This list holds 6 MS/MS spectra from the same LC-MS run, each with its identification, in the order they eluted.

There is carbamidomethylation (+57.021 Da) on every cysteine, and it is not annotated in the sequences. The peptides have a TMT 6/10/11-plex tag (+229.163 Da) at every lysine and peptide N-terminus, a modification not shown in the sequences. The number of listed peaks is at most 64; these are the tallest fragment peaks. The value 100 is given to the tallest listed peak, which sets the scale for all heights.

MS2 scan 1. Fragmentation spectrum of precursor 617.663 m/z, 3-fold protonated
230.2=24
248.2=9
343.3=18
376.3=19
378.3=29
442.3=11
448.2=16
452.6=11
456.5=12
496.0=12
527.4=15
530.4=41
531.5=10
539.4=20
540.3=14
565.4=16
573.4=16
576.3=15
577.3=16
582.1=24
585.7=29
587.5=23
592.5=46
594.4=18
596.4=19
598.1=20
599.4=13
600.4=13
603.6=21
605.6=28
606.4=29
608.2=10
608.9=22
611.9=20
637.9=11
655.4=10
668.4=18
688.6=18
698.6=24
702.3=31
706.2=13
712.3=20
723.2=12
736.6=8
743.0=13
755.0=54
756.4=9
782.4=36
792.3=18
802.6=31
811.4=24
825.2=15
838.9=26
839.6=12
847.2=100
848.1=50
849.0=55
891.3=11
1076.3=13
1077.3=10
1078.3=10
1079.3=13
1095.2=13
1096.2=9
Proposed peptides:
- LIAAGGYNREECLR, probability 99%
Modifications: only the fixed ones; Elemental formula: C76[13C]4H132N23[15N]O24S; Protein match: Influenza virus NS1A-binding protein (IVNS1ABP, Q9Y6Y0); Residues: 370-383; Stretches of unproven order: A4-G5, Y7-R9
Ion assignments: 343.3 b1 | 448.2 y3 | 456.5 b2 | 527.4 b3 | 573.4 b9 2+ | 577.3 y4 | 611.9 precursor-H2O 3+ | 637.9 b10 2+ | 655.4 b5 | 698.6 y12 2+ | 702.3 b11 2+ | 706.2 y5 | 712.3 b6 | 755.0 y13 2+ | 782.4 b12 2+ | 838.9 b13 2+

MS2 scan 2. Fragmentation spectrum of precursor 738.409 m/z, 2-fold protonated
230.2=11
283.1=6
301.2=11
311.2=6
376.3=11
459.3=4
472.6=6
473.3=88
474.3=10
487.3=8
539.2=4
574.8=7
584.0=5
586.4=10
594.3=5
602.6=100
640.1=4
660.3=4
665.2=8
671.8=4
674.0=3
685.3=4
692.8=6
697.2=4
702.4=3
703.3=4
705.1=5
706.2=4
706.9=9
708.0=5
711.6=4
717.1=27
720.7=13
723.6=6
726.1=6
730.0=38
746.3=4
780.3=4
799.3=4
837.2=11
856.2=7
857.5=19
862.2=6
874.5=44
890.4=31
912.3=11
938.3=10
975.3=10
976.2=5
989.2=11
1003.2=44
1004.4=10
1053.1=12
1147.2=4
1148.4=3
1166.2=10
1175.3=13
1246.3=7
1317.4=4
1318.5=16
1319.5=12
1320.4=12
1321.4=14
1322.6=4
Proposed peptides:
- AWDQCIPK, probability 99%
Modifications: only the fixed ones; Elemental formula: C61[13C]8H108N14[15N]2O17S; Protein match: P2X purinoceptor 3 (P2RX3, P56373); Residues: 252-259; Stretches of unproven order: none
Ion assignments: 301.2 b1 | 376.3 y1 | 459.3 a2 | 473.3 y2 | 474.3 y2 isotope | 487.3 b2 | 586.4 y3 | 602.6 b3 | 702.4 a4 | 746.3 y4 | 857.5 y5-NH3 | 874.5 y5 | 890.4 b5 | 1003.2 b6 | 1175.3 y7

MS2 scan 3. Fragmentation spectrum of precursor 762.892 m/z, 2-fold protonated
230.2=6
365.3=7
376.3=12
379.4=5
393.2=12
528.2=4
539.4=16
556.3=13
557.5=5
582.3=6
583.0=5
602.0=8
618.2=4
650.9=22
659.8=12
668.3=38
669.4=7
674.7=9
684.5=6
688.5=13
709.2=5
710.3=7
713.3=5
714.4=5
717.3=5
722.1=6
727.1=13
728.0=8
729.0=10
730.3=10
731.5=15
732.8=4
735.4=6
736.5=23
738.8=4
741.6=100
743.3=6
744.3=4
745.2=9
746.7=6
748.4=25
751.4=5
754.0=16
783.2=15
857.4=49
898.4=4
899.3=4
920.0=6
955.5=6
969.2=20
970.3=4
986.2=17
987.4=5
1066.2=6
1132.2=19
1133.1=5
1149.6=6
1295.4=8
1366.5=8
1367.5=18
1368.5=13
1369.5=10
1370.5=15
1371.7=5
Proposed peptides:
- YYWDEYK, probability 99%
Modifications: only the fixed ones; Elemental formula: C69[13C]8H103N11[15N]2O19; Protein match: E3 ubiquitin-protein ligase RNF123 (RNF123, Q5XPI4); Residues: 567-573; Stretches of unproven order: none
Ion assignments: 365.3 a1 | 376.3 y1 | 393.2 b1 | 528.2 a2 | 539.4 y2 | 556.3 b2 | 668.3 y3 | 669.4 y3 isotope | 714.4 a3 | 754.0 precursor-H2O 2+ | 783.2 y4 | 857.4 b4 | 986.2 b5 | 987.4 b5 isotope | 1149.6 b6

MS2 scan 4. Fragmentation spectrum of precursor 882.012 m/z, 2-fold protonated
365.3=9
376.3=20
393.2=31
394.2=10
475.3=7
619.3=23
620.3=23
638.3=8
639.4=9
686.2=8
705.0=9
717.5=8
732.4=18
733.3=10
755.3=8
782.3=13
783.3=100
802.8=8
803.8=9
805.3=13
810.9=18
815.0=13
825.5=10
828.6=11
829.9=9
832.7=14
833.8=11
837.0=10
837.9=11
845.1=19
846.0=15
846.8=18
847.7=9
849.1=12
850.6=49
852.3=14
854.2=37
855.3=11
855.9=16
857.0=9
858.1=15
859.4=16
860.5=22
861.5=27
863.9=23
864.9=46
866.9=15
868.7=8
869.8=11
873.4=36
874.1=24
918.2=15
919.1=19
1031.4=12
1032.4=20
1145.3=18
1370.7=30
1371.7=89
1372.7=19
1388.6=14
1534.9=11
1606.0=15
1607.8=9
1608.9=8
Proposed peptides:
- YPEIINSNQVK, probability 98%
Modifications: only the fixed ones; Elemental formula: C74[13C]8H133N17[15N]2O23; Protein match: Secretogranin-2 (SCG2, P13521); Residues: 515-525; Stretches of unproven order: P2-E3, I5-S7, N8-Q9
Ion assignments: 365.3 a1 | 376.3 y1 | 393.2 b1 | 394.2 b1 isotope | 475.3 y2 | 619.3 b3 | 717.5 y4 | 732.4 b4 | 733.3 b4 isotope | 873.4 precursor-H2O 2+ | 1370.7 y10

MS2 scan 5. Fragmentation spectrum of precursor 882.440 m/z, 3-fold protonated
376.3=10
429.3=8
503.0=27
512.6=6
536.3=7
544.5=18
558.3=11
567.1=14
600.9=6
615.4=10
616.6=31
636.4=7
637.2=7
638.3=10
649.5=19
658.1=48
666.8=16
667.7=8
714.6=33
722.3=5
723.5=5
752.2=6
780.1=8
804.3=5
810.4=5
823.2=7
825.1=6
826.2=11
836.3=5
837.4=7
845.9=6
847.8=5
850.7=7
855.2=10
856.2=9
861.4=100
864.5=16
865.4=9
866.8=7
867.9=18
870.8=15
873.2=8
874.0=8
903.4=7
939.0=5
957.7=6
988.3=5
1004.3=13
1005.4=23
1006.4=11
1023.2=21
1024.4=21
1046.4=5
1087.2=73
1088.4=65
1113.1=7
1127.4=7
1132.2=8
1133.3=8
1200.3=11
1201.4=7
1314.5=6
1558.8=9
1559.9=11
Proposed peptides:
- AQWGSNMQVTLIPTHDSEVM[Oxidation]R, probability 99%
Modifications: oxidation on M20; Elemental formula: C110[13C]4H182N31[15N]O36S2; Protein match: Microtubule-associated protein 1B (MAP1B, P46821); Residues: 2410-2430; Stretches of unproven order: A1-Q2, G4-N6, P13-H15, S17-E18, V19-R21
Ion assignments: 429.3 b2 | 600.9 y10 2+ | 615.4 b3 | 616.6 b9 2+ | 666.8 b10 2+ | 714.6 b11-H2O 2+ | 752.2 y6 | 780.1 b12 2+ | 855.2 b6-H2O | 873.2 b6 | 1004.3 b7 | 1005.4 b16 2+ | 1087.2 y9 | 1113.1 b18 2+ | 1132.2 b8 | 1200.3 y10 | 1201.4 y10 isotope | 1314.5 b10-H2O | 1558.8 b12

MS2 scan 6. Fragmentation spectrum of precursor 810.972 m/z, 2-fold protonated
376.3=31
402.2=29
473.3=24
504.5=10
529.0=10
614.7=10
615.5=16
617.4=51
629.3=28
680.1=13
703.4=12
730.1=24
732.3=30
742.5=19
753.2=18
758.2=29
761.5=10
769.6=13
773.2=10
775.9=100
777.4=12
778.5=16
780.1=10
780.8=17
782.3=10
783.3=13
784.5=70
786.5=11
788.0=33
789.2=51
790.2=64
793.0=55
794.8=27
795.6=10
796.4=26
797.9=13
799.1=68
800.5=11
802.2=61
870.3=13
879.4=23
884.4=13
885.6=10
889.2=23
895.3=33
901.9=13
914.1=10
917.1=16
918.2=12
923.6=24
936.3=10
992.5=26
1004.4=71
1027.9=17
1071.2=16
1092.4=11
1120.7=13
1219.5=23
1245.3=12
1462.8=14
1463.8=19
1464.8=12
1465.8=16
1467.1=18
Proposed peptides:
- GDVQLFDLQK, probability 99%
Modifications: only the fixed ones; Elemental formula: C68[13C]8H123N15[15N]2O21; Protein match: Cytoplasmic dynein 2 intermediate chain 2 (DYNC2I2, Q96EX3); Residues: 458-467; Stretches of unproven order: G1-D2, L8-Q9
Ion assignments: 376.3 y1 | 402.2 b2 | 473.3 a3 | 617.4 y3 | 629.3 b4 | 732.3 y4 | 742.5 b5 | 802.2 precursor-H2O 2+ | 879.4 y5 | 889.2 b6 | 992.5 y6 | 1004.4 b7 | 1120.7 y7 | 1219.5 y8

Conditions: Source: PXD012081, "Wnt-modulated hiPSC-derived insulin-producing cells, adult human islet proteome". Source organism: Homo sapiens. Conditions of this sample: run type: fraction series; material: hiPSC-derived pancreatic endocrine cells and adult pancreatic islets (mixed in TMT pool); extract: basic pH reversed-phase peptide fraction. Digestion: trypsin. Precursors were fragmented using CID; instrument: Orbitrap Fusion. Expect fragment mass errors of up to 0.5 m/z.